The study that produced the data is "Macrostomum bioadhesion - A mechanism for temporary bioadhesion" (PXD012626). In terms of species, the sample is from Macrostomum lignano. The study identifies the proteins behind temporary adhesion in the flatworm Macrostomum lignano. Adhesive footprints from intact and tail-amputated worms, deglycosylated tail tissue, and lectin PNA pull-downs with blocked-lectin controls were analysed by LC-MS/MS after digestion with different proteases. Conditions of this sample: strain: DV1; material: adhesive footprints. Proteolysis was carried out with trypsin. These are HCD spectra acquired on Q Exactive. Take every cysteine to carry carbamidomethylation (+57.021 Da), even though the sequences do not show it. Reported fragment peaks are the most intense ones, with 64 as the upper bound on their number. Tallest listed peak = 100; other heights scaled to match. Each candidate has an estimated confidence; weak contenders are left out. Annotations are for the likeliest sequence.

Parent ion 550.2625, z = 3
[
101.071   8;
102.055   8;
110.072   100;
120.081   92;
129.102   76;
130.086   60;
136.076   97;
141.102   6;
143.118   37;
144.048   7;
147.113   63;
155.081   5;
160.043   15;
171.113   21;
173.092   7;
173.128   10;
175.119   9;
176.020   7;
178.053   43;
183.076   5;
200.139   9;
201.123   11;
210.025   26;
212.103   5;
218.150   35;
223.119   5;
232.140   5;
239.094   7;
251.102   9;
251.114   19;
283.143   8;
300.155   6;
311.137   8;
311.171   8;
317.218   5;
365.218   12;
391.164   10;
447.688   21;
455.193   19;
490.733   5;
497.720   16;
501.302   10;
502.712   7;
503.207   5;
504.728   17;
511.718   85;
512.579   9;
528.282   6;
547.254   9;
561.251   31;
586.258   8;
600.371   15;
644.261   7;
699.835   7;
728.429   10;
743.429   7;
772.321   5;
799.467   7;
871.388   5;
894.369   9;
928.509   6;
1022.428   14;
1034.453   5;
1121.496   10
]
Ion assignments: 101.07 = imm. Q, 102.06 = imm. E, 110.07 = imm. H, 120.08 = imm. F, 129.10 = y1-H2O, 130.09 = y1-NH3, 136.08 = imm. Y, 147.11 = y1, 200.14 = y2-H2O, 201.12 = y2-NH3, 218.15 = y2, 223.12 = a2, 251.11 = b2, 283.14 = int(YF-CO), 311.14 = int(YF), 365.22 = y3, 447.69 = b7++, 502.71 = b8-H2O++, 503.21 = b8-NH3++, 511.72 = b8++, 512.58 = y12+++, 528.28 = y4, 561.25 = b9++, 699.84 = y11++, 894.37 = b7, 1022.43 = b8, 1121.50 = b9
Shortlist: {"(ac)-AHQDREDQVYFAK": "almost certain"}
PTMs: acetylation on the N-terminus
Chemical formula: C72H105N21O24
Calculated mass: 1647.7641 Da
Error: +0.9 ppm
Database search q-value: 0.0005
Source protein: Uncharacterized protein (BOX15_Mlig021321g1, A0A267E929)
Protein positions: 2-14
Species: Macrostomum lignano